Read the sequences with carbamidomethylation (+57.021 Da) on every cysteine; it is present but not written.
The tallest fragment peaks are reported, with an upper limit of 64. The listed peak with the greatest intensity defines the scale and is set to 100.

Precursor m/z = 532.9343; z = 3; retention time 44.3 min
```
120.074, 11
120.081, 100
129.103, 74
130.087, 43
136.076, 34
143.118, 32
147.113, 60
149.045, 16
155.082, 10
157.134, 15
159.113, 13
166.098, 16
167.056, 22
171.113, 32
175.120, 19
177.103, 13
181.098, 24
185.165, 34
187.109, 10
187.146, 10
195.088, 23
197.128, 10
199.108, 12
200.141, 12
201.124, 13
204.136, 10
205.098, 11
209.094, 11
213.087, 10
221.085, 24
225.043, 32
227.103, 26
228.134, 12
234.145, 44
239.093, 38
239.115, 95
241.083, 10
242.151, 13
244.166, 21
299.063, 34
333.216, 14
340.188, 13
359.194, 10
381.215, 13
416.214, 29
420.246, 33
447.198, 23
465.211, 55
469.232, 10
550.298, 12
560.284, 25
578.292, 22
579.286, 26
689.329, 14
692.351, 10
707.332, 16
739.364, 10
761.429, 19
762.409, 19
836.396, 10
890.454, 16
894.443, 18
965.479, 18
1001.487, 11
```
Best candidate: HTPEIEENLNSVSK
Assignment confidence: 99%
Modified residues: none; Calculated monoisotopic mass: 1595.7791 Da; Matched intensity: 41%; Precursor neutral mass: 1595.781 Da; Residues whose order the peaks leave open: H1-T2, P3-E4, N8-N10
Interpreted peaks:
```
120.074, 11 "unassigned"
120.081, 100 "unassigned"
129.103, 74 "y1-H2O"
130.087, 43 "y1-NH3"
136.076, 34 "unassigned"
143.118, 32 "unassigned"
147.113, 60 "y1"
149.045, 16 "unassigned"
155.082, 10 "unassigned"
157.134, 15 "unassigned"
159.113, 13 "unassigned"
166.098, 16 "unassigned"
167.056, 22 "unassigned"
171.113, 32 "unassigned"
175.120, 19 "unassigned"
177.103, 13 "unassigned"
181.098, 24 "unassigned"
185.165, 34 "unassigned"
187.109, 10 "unassigned"
187.146, 10 "unassigned"
195.088, 23 "unassigned"
197.128, 10 "unassigned"
199.108, 12 "unassigned"
200.141, 12 "unassigned"
201.124, 13 "unassigned"
204.136, 10 "unassigned"
205.098, 11 "unassigned"
209.094, 11 "unassigned"
213.087, 10 "unassigned"
221.085, 24 "unassigned"
225.043, 32 "unassigned"
227.103, 26 "unassigned"
228.134, 12 "unassigned"
234.145, 44 "y2"
239.093, 38 "unassigned"
239.115, 95 "b2"
241.083, 10 "unassigned"
242.151, 13 "unassigned"
244.166, 21 "unassigned"
299.063, 34 "unassigned"
333.216, 14 "y3"
340.188, 13 "PEI internal"
359.194, 10 "unassigned"
381.215, 13 "y7²⁺"
416.214, 29 "unassigned"
420.246, 33 "y4"
447.198, 23 "b4-H2O"
465.211, 55 "b4"
469.232, 10 "PEIE internal"
550.298, 12 "a5"
560.284, 25 "b5-H2O"
578.292, 22 "b5"
579.286, 26 "unassigned"
689.329, 14 "b6-H2O"
692.351, 10 "unassigned"
707.332, 16 "b6"
739.364, 10 "unassigned"
761.429, 19 "y7"
762.409, 19 "unassigned"
836.396, 10 "unassigned"
890.454, 16 "y8"
894.443, 18 "unassigned"
965.479, 18 "unassigned"
1001.487, 11 "y9-H2O"
```

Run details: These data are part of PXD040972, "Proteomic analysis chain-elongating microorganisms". Sample conditions: organism: Clostridium kluyveri-dominated enrichment culture; material: cell pellet; medium: mineral medium. The protease here was trypsin. Run on Q Exactive, fragmented with HCD.